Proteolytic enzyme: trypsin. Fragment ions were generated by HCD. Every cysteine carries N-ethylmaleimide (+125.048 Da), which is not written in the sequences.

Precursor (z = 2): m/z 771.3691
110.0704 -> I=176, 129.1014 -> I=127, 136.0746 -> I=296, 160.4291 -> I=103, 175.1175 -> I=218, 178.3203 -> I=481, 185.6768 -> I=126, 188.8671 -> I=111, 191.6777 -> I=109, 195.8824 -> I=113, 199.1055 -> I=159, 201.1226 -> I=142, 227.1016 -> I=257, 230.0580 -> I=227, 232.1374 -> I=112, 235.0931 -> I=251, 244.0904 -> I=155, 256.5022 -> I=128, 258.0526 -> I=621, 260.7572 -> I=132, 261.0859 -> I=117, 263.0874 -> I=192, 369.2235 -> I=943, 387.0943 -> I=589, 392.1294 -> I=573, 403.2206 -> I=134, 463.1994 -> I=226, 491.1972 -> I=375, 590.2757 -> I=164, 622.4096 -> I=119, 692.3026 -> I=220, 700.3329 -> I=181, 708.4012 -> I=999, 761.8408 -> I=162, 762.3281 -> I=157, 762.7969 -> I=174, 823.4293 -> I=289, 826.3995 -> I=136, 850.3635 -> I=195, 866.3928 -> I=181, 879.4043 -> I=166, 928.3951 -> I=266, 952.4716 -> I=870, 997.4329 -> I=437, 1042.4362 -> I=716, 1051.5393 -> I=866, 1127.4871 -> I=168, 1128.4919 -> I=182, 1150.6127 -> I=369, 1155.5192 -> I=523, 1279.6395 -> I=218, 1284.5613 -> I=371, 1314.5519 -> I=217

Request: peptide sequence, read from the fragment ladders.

The neutral mass is 1540.724 Da for the 2+ precursor at m/z 771.3691.

y-ion ladder, read starting at the C-terminus, from H2O plus a proton (19.018):
y1 175.1175: +156.0997 = R
y3 369.2235: +194.1060 = maybe P + P
y(n) 708.4012: +339.1777 = a gap that this step does not resolve
y(n) 823.4293: +115.0281 = D
y(n) 952.4716: +129.0423 = E
y(n) 1051.5393: +99.0677 = V
y(n) 1150.6127: +99.0734 = V
y(n) 1279.6395: +129.0268 = E
Final y -> MH+: 262.09 = a mass that would fit D + F, or M + M

b ions, from the N-terminus, starting at a proton (1.007):
b2 263.0874: +262.0801 = a mass that would fit D + F, or D + M(+15.99), or M + M
b3 392.1294: +129.0420 = E
b4 491.1972: +99.0678 = V

Putting the steps together: [262.0801]EVVED[339.1777][194.1060]R. This is not a full sequence.

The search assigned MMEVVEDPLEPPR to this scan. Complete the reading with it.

MM weighs 262.081, for the gap of 262.0801.
PLE weighs 339.179, for the gap of 339.1777.
PP weighs 194.106, for the gap of 194.1060.
The peptide's calculated mass is 1540.727 Da.

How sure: firm
Marked peaks:
ion	m/z
y1	175.1175
int EP-CO	199.1055
int EP	227.1016
a2	235.0931
b2	263.0874
y3	369.2235
b3	392.1294
a4	463.1994
b4	491.1972
y6	708.4012
y7	823.4293
y8	952.4716
y9	1051.5393
y10	1150.6127
y11	1279.6395